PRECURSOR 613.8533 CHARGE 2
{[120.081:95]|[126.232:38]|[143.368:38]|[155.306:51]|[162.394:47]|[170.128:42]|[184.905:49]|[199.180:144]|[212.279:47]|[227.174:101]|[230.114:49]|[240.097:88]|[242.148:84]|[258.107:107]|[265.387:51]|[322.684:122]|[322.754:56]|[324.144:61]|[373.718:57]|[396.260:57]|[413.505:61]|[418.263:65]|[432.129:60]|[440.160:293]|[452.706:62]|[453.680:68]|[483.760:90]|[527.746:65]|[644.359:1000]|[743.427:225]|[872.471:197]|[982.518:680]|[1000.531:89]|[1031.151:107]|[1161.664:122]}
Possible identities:
1. LIQEVPEGLTK | very strong
Modified residues: none
Molecular formula: C55H95N13O18
Calculated mass: 1225.6918 Da
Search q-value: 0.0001
Observed mass: 1225.692 Da
Fragment annotation:
644.359 y6
982.518 y9-H2O
743.427 y7
872.471 y8
199.180 a2
322.684 y6^2
258.107 int(QE)
227.174 b2
1000.531 y9
240.097 int(QE-H2O)
242.148 int(IQ)
418.263 y4
230.114 int(QE-CO)

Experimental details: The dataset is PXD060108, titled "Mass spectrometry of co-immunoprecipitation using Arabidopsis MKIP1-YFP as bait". This sample is of Arabidopsis thaliana origin. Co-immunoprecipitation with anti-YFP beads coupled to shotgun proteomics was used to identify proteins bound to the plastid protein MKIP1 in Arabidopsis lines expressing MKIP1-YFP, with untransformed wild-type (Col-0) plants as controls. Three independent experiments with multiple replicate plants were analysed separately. Digestion: trypsin. Analysis was carried out on Q Exactive. Fragment peaks have been charge-reduced to 1+ wherever their charge could be determined.